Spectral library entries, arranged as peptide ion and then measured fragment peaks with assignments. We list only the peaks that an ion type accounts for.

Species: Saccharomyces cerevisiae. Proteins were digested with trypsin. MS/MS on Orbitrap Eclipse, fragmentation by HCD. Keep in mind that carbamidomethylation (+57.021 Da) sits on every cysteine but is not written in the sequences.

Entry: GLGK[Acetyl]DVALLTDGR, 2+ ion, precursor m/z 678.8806
[
* 126.092|100% imm K(ac)-NH3
* 959.517|87% y9+
* 745.422|86% y7+
* 674.385|39% y6+
* 844.490|38% y8+
* 561.301|37% y5+
* 232.142|25% y2+
* 175.120|24% y1+
* 448.217|24% y4+
* 143.119|24% a2+
* 343.163|22% GK[Acetyl]D internal
* 1186.643|22% y11+
* 228.136|20% b3+
* 513.269|10% b5+
* 347.168|10% y3+
* 171.114|8% b2+
* 398.241|8% b4+
* 286.141|7% K[Acetyl]D internal
* 399.226|6% DVAL internal
* 683.377|5% b7+
* 456.247|5% LGK[Acetyl]D internal
* 495.258|5% b5-H2O+
* 612.337|4% b6+
* 1129.619|4% y10+
]
Probability correct: 99%